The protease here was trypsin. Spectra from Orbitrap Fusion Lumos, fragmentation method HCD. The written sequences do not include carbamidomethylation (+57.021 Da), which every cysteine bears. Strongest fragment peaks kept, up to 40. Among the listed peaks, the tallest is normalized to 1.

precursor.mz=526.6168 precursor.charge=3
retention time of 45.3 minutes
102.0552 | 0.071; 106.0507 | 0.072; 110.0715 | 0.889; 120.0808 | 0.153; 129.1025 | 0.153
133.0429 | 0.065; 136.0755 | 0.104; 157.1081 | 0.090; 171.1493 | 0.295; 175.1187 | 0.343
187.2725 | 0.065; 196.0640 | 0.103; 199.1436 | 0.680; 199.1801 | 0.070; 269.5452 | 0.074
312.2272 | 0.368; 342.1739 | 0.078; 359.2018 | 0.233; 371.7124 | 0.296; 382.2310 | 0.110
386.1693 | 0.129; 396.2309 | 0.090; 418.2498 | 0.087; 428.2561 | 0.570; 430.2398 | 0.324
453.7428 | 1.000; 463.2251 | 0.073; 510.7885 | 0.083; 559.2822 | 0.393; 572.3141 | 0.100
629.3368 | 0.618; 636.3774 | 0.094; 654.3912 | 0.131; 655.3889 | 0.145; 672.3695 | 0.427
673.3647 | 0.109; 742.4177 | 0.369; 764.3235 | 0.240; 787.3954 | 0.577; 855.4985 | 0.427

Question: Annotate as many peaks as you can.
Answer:
y1 +R: 175.1187
y3 +PS: 359.2018
y4 +A: 430.2398
y5 +E: 559.2822
y6 +L: 672.3695
y7 +D: 787.3954
b6: 654.3912
b7^2 +H: 396.2309
b8^2 +D: 453.7428
y1-H2O: 157.1081
y3-NH3: 342.1739
b6-H2O: 636.3774
E immonium: 102.0552
H immonium: 110.0715

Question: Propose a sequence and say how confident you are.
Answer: RPVVTTHDLEAPSR, probability 99%
Probable co-eluting peptide: VVLIGGKPDR (2+), giving b2 199.1436, b3 312.2272, y5 572.3141, y6 629.3368, y7 742.4177, y8 855.4985